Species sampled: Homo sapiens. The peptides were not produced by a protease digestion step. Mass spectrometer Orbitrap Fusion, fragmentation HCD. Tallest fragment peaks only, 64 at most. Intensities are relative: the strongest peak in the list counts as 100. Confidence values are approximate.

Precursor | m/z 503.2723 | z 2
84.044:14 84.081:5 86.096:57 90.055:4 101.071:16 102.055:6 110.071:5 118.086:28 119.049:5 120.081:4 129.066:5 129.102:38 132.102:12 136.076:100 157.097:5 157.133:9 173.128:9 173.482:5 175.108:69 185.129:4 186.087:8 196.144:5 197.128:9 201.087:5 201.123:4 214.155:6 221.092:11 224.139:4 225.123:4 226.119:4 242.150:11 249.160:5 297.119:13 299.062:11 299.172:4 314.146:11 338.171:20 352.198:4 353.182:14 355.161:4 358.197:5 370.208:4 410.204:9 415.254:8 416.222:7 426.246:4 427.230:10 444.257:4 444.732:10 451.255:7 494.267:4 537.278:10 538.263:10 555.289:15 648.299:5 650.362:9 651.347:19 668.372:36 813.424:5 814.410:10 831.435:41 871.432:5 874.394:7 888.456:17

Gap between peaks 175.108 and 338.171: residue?
Gap: 163.063 | Match: tyrosine (Y) | Residue mass: 163.063

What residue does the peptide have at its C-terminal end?
V (valine).

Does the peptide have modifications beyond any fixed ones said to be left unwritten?
The answer is no.

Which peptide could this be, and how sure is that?
1. QLQGQLYGV: 0.99

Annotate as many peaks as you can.
84.04 Q-NH3 immonium, 86.10 L/I immonium, 101.07 a1, 118.09 y1, 136.08 Y immonium, 157.10 y2-H2O, 175.11 y2, 186.09 internal QG, 214.16 a2, 221.09 internal YG, 224.14 b2-H2O, 225.12 b2-NH3, 242.15 b2, 299.17 internal LQG, 314.15 internal QGQ, 338.17 y3, 352.20 b3-H2O, 353.18 b3-NH3, 370.21 b3, 410.20 b4-NH3, 427.23 b4, 451.26 y4, 494.27 precursor-H2O^2+, 537.28 b5-H2O, 538.26 b5-NH3, 555.29 b5, 650.36 b6-H2O, 651.35 b6-NH3, 668.37 b6, 813.42 b7-H2O, 814.41 b7-NH3, 831.44 b7, 871.43 b8-NH3, 888.46 b8

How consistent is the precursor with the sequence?
The calculated value is m/z 503.2718, and the resulting error is +0.9 ppm.